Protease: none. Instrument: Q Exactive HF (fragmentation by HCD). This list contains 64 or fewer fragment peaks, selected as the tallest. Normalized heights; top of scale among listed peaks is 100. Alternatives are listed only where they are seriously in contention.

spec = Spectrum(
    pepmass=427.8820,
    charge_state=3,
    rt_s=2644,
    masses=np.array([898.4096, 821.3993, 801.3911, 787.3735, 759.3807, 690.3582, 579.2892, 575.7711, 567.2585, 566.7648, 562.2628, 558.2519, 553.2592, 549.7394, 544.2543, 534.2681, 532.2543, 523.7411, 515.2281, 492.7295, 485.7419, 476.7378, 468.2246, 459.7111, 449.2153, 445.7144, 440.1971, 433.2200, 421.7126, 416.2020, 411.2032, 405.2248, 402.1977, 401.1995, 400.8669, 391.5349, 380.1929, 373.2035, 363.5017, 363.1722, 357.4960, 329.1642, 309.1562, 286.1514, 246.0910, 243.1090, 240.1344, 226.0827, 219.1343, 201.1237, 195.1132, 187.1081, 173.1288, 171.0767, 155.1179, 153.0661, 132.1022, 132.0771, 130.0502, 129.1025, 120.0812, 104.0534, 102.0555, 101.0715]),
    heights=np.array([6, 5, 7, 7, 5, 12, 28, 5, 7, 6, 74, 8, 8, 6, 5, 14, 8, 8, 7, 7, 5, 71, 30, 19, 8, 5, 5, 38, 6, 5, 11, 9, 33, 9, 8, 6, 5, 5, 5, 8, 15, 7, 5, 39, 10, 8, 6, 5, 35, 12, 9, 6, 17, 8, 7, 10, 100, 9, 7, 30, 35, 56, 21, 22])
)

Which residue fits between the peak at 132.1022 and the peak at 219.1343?
The spacing of 87.0321 matches serine (S), whose residue mass is 87.0320.

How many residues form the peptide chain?
10 residues long.

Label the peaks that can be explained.
132.1022 [y1], 219.1343 [y2], 286.1514 [b2], 433.2200 [b3], 562.2628 [b4], 690.3582 [b5], 821.3993 [b6], 411.2032 [b6^2+], 468.2246 [b7^2+], 532.2543 [b8^2+], 575.7711 [b9^2+], 201.1237 [y2-H2O], 416.2020 [y7-H2O^2+], 544.2543 [b4-H2O], 402.1977 [b6-H2O^2+], 459.7111 [b7-NH3^2+], 523.7411 [b8-NH3^2+], 566.7648 [b9-H2O^2+], 567.2585 [b9-NH3^2+], 405.2248 [a3], 534.2681 [a4], 243.1090 [int(NQ)], 246.0910 [int(MN)], 101.0715 [Imm-Q], 102.0555 [Imm-E], 104.0534 [Imm-M], 120.0812 [Imm-F]

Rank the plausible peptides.
1. REFEKMNQSL (99%)

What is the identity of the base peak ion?
m/z 132.1022 = y1; the last residue (L), charge 1+.

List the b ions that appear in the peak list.
b2, b3, b4, b5, b6, b7, b8 and b9.